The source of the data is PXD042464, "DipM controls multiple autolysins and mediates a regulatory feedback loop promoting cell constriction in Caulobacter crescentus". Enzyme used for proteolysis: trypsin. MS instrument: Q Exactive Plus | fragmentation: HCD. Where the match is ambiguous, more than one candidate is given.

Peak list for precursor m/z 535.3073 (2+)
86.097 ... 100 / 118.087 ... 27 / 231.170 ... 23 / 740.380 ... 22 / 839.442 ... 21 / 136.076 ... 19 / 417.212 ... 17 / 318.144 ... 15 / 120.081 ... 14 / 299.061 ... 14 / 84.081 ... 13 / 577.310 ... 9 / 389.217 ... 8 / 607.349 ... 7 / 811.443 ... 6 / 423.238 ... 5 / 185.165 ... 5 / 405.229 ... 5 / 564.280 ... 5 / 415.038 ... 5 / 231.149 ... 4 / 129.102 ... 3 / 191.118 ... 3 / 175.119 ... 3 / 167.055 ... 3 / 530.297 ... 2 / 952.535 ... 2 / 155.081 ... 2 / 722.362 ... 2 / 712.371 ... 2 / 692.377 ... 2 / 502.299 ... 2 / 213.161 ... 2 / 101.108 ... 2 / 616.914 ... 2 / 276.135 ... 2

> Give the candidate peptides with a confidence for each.
1. KFFPGYVLV 99%

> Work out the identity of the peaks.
{"immonium K-NH3": 84.081, "immonium L/I": 86.097, "a1": 101.108, "y1": 118.087, "immonium F": 120.081, "immonium Y": 136.076, "int(PG)": 155.081, "y2-H2O": 213.161, "y2": 231.170, "int(PGY)": 318.144, "b3-H2O": 405.229, "int(PGYV)": 417.212, "b3": 423.238, "int(PGYVL)": 530.297, "b5": 577.310, "b6-H2O": 722.362, "b6": 740.380, "a7": 811.443, "b7": 839.442, "b8": 952.535}

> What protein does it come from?
Transcription termination/antitermination protein NusG (nusG, A0A0H3CCY8), residues 67 to 75.

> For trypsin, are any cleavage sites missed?
Missed sites: 1, after K1.

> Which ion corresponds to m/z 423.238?
m/z 423.238 is identified as b3, representing the first 3 residues (KFF), charge 1+.

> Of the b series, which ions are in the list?
b3, b5, b6, b7 and b8.